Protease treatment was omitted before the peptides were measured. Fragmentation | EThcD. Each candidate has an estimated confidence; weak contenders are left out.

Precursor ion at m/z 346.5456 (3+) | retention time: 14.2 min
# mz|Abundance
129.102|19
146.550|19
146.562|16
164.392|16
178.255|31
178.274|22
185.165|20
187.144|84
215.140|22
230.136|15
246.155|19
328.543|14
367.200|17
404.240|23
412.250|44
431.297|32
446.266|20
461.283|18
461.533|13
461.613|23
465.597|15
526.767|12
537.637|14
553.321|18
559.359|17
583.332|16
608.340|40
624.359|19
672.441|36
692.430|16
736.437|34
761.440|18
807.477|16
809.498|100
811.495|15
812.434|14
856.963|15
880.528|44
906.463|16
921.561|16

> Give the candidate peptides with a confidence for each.
TIAKAGIHAR
ID confidence: high

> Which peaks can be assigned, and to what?
187.144 = a2 | 215.140 = b2 | 230.136 = z2 | 246.155 = y2 | 367.200 = z3 | 404.240 = z8²⁺ | 412.250 = y8²⁺ | 431.297 = c4 | 553.321 = y5 | 559.359 = c6 | 608.340 = z6 | 624.359 = y6 | 672.441 = c7 | 736.437 = z7 | 807.477 = z8 | 809.498 = c8 | 880.528 = c9 | 921.561 = z9+H